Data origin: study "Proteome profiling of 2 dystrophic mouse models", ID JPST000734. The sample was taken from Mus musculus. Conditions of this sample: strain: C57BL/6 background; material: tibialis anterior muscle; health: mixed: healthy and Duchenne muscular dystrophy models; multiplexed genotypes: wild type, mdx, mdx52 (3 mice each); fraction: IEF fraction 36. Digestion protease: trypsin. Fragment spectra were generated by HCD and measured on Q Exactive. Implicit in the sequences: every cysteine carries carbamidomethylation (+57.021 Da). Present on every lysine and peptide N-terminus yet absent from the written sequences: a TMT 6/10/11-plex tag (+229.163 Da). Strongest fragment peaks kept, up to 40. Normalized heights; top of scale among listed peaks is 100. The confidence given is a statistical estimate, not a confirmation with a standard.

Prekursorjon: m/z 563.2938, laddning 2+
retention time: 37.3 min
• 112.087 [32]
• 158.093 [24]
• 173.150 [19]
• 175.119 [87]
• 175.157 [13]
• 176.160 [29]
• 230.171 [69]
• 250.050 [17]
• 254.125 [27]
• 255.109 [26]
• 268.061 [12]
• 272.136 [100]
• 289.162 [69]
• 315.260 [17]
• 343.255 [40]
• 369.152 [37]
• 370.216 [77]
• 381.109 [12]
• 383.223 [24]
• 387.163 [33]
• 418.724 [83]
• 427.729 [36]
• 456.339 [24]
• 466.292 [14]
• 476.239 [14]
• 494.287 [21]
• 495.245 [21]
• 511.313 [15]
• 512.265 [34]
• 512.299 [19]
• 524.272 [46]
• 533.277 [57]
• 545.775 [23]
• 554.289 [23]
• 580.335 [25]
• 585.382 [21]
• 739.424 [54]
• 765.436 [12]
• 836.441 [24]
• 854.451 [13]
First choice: LLEVDNR plus a calcium ion in place of two protons (+37.947 Da), site not determined [probable, 90%]
Precursor neutral mass: 1124.573 Da
Labelled peaks:
mz,ion
272.136,y2-NH3
175.119,y1
289.162,y2
230.171,whole tag
343.255,b1
387.163,y3-NH3
112.087,imm(R-NH3)
158.093,y1-NH3
456.339,b2
554.289,p-H2O++
315.260,a1